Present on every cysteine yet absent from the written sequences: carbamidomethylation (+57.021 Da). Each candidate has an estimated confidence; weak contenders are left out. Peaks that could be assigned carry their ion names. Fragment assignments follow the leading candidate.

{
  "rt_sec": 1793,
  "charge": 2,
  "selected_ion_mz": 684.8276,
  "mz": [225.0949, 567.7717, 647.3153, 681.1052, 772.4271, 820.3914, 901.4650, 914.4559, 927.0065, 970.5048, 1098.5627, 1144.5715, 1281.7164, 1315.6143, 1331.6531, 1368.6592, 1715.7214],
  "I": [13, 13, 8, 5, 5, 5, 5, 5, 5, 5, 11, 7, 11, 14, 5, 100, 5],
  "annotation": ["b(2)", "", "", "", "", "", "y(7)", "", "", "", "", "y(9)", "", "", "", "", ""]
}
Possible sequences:
* SHGWEHAFLER, uncertain, 60%

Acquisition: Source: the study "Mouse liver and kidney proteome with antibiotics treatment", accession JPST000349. The origin of the sample is Mus musculus. The study asks how dysbiosis (altered gut flora, for example after antibiotic treatment) changes protein levels in mouse liver and kidney, focusing on drug-metabolizing enzymes and transporters relevant to pharmacokinetics. The sample: material: liver. Digested with trypsin. Instrument: TripleTOF 5600.